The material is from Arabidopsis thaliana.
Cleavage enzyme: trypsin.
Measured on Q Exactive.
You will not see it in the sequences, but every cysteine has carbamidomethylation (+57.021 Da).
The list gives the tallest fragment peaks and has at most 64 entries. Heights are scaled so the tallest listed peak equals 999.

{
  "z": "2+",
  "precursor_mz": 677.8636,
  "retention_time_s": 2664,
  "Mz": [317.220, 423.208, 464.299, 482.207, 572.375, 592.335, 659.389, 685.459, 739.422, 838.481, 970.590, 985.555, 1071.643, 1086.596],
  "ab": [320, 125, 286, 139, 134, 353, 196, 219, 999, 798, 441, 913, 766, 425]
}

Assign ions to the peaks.
y3 at 317.220 | y5 at 592.335 | y6 at 739.422 | y7 at 838.481 | y8 at 985.555 | y9 at 1086.596

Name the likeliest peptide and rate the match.
NGPTFVFQFLGK
Confidence in the match: 0.99
Probable co-eluting peptide: VALTGDIIALAGLK/2 at m/z 677.92, with y6 at 572.375 | y7 at 685.459 | y10 at 970.590 | y11 at 1071.643